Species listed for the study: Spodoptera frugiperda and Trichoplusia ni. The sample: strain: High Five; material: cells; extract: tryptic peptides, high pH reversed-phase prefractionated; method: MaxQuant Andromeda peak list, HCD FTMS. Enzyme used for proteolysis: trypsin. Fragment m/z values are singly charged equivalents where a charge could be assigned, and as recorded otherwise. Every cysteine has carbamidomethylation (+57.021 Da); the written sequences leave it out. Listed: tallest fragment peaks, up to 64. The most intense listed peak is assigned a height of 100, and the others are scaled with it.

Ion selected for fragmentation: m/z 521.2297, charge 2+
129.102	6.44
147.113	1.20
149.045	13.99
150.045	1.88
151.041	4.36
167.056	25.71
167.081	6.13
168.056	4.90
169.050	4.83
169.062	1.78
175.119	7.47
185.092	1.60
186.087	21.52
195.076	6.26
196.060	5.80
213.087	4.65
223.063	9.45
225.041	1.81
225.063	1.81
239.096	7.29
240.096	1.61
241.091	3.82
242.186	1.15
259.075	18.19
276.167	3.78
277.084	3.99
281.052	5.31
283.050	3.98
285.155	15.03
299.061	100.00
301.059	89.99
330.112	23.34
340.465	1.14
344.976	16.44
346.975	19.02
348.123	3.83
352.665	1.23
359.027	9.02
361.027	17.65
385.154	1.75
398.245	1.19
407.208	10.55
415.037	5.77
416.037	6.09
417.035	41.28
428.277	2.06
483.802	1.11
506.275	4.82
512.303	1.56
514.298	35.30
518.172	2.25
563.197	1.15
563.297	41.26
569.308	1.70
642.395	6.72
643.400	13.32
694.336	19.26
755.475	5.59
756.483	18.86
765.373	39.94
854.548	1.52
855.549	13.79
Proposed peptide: EM(ox)AMGVMTR (0.99)
PTMs: oxidation on M2; Error: -0.4 ppm; Intensity explained: 24%; Backbone bonds with an ion: 7 of 8; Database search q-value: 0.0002; Residues whose order the peaks leave open: E1-M2
Ion assignments: 175.119 -> y1, 213.087 -> b2-64, 259.075 -> b2-18, 276.167 -> y2, 277.084 -> b2, 330.112 -> b3-18, 348.123 -> b3, 407.208 -> y3, 506.275 -> y4, 518.172 -> b5-18, 563.297 -> y5, 694.336 -> y6, 765.373 -> y7